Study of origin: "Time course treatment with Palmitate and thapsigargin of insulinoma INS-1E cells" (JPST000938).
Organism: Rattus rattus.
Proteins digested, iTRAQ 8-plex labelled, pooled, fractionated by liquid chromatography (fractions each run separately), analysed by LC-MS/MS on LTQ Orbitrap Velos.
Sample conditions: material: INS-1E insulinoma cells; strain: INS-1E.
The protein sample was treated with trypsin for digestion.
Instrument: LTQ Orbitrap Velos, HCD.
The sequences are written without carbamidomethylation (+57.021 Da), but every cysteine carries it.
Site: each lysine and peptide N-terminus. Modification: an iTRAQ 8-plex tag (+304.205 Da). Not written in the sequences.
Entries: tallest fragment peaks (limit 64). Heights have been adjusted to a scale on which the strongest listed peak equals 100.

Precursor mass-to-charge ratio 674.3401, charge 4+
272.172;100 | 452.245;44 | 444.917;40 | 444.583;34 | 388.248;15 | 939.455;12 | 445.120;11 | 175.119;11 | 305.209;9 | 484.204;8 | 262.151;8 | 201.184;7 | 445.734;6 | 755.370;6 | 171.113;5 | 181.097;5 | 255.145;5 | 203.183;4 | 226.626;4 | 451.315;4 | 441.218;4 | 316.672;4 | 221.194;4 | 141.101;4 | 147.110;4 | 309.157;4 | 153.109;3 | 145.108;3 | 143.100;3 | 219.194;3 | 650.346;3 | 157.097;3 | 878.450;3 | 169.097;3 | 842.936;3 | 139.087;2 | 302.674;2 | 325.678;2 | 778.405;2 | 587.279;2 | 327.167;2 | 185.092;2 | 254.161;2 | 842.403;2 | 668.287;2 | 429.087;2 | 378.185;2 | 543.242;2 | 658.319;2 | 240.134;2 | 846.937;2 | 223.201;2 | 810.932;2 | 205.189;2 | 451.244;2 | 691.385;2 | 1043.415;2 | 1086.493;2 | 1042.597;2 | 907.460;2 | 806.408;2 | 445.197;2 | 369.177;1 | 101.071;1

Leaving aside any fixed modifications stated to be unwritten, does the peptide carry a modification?
Yes. The peptide carries the following: oxidation on M1.

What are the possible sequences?
#1 M(ox)PTQTDEEKAPSPAAEDPR	99%

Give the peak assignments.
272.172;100 y2+ | 452.245;44 b1+ | 444.917;40 unassigned | 444.583;34 unassigned | 388.248;15 unassigned | 939.455;12 y9+ | 445.120;11 unassigned | 175.119;11 y1+ | 305.209;9 intact tag | 484.204;8 int. PAAED | 262.151;8 unassigned | 201.184;7 unassigned | 445.734;6 unassigned | 755.370;6 y7+ | 171.113;5 unassigned | 181.097;5 unassigned | 255.145;5 y2-NH3+ | 203.183;4 unassigned | 226.626;4 unassigned | 451.315;4 unassigned | 441.218;4 unassigned | 316.672;4 unassigned | 221.194;4 unassigned | 141.101;4 int. AP-CO | 147.110;4 unassigned | 309.157;4 int. PTQ-H2O | 153.109;3 unassigned | 145.108;3 unassigned | 143.100;3 unassigned | 219.194;3 unassigned | 650.346;3 b3+ | 157.097;3 int. PS-CO | 878.450;3 b10++ | 169.097;3 int. AP | 842.936;3 b9++ | 139.087;2 unassigned | 302.674;2 unassigned | 325.678;2 unassigned | 778.405;2 b4+ | 587.279;2 y5+ | 327.167;2 int. PTQ | 185.092;2 int. PS | 254.161;2 y2-H2O+ | 842.403;2 y8+ | 668.287;2 unassigned | 429.087;2 unassigned | 378.185;2 y7++ | 543.242;2 int. PTQTD | 658.319;2 y6+ | 240.134;2 int. PAA | 846.937;2 unassigned | 223.201;2 unassigned | 810.932;2 unassigned | 205.189;2 unassigned | 451.244;2 unassigned | 691.385;2 int. EEK | 1043.415;2 unassigned | 1086.493;2 unassigned | 1042.597;2 unassigned | 907.460;2 unassigned | 806.408;2 int. DEEK | 445.197;2 unassigned | 369.177;1 int. PAAE | 101.071;1 immonium Q

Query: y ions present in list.
y1, y2, y5, y6, y7, y8 and y9.

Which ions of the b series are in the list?
b1, b3, b4, b9 and b10.

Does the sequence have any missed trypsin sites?
1, on the C-terminal side of K9.